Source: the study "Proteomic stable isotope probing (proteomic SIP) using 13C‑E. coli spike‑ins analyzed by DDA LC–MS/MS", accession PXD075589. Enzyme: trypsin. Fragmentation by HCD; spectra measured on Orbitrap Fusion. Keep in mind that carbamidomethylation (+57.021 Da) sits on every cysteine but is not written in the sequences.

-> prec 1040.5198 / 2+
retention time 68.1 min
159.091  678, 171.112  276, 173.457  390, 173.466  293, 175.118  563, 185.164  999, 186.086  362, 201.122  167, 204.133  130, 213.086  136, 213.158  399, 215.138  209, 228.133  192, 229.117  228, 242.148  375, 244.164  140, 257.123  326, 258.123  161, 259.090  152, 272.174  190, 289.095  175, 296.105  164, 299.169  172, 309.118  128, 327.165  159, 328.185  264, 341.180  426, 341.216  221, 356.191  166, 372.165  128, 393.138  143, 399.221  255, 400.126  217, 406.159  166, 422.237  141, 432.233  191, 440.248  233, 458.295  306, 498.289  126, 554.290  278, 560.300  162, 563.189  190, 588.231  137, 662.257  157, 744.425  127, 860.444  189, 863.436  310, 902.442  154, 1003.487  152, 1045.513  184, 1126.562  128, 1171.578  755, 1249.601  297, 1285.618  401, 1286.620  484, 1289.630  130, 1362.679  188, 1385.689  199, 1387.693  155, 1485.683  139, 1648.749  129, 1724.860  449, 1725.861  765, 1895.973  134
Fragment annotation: y1 +R = 175.118, y4 +DRN = 560.300, b2 +IG = 171.112
Likeliest peptide: IGSEEFEELLLLM[Oxidation]DRNR, 30% or QAFEEIIGFN[Deamidated]GEGQTPLTK, 20%
The fragments do not clearly separate these candidates.
Observed mass: 2079.025 Da